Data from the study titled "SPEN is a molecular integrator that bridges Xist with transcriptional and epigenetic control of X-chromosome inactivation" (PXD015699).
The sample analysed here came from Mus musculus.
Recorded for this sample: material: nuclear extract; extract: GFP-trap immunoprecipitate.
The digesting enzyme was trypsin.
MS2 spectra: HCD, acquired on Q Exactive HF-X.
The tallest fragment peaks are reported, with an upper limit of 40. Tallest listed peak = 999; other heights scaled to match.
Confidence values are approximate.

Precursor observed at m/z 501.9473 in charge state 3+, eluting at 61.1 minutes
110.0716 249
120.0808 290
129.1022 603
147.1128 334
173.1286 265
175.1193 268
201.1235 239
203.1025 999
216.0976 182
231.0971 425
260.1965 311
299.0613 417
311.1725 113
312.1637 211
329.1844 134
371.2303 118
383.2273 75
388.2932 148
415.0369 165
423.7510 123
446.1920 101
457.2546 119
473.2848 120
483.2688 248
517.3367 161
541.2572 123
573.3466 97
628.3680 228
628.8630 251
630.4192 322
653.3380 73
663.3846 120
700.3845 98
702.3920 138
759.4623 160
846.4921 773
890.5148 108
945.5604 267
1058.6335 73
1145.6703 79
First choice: TEQSLVSELEKLK, probability 99%
PTMs: none
Explained intensity: 72%
Cleavages seen: 11 of 12
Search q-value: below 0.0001
From protein: Leucine zipper protein 1 (Luzp1, Q8R4U7)
Protein's organism: Mus musculus
Order taken from the database: T1-E2
Interpreted peaks: 203.1025 -> a2+ | 846.4921 -> y7+ | 129.1022 -> y1-H2O+ | 231.0971 -> b2+ | 147.1128 -> y1+ | 630.4192 -> y5+ | 260.1965 -> y2+ | 945.5604 -> y8+ | 173.1286 -> internal-SL-CO | 628.8630 -> y11-NH3++ | 201.1235 -> internal-SL | 628.3680 -> y11-H2O++ | 216.0976 -> internal-QS | 517.3367 -> y4+ | 759.4623 -> y6+ | 388.2932 -> y3+ | 329.1844 -> internal-QSL | 541.2572 -> b5-H2O+ | 423.7510 -> y7++ | 473.2848 -> y8++ | 371.2303 -> y6-H2O++ | 311.1725 -> internal-QSL-H2O | 446.1920 -> b4+ | 573.3466 -> y10++ | 1145.6703 -> y10+ | 1058.6335 -> y9+